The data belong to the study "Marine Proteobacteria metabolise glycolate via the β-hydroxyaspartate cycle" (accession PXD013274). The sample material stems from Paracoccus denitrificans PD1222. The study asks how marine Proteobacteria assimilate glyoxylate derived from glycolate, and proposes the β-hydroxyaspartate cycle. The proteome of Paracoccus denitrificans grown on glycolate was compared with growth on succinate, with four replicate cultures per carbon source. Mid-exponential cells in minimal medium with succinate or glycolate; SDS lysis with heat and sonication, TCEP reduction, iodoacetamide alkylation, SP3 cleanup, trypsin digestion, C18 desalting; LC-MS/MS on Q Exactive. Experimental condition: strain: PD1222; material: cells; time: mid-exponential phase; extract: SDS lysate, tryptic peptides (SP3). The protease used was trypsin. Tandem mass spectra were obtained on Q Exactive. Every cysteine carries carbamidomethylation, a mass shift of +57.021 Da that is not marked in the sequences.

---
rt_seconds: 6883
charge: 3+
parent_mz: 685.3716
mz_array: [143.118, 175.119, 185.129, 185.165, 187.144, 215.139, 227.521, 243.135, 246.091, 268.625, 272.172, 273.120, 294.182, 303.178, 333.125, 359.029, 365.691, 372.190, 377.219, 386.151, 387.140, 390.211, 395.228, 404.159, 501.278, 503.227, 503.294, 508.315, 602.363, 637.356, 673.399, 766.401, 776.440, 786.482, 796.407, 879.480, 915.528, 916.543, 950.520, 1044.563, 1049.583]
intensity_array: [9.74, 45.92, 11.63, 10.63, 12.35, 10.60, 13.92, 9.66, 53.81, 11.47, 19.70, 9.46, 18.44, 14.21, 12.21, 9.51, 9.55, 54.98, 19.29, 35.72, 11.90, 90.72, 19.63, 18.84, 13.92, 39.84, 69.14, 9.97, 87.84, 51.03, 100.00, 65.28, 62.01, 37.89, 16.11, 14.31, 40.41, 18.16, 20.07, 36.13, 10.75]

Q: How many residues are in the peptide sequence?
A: 19 amino acid residues.

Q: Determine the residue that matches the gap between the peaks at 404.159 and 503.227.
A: Gap: 99.068 | Match: valine (V) | Residue mass: 99.068

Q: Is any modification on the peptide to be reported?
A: Nope.

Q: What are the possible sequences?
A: MNSAVPPVTLEELAVLSQR (99%)

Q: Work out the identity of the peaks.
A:
y6 673.40
y3 390.21
y5 602.36
y4 503.29
y14++ 776.44
internal NSAV 372.19
b2 246.09
internal PPVTLE 637.36
y1 175.12
y8 915.53
b5 503.23
y7 786.48
y9 1044.56
b4-H2O 386.15
internal PPVT 395.23
b4 404.16
internal VPP 294.18
b8 796.41
y2 303.18
internal TL-CO 187.14
b3 333.13
b4-NH3 387.14
internal LA 185.13
internal TL 215.14
internal PPVTL 508.32
internal LE 243.14
internal NSA 273.12

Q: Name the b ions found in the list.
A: b2, b3, b4, b5 and b8.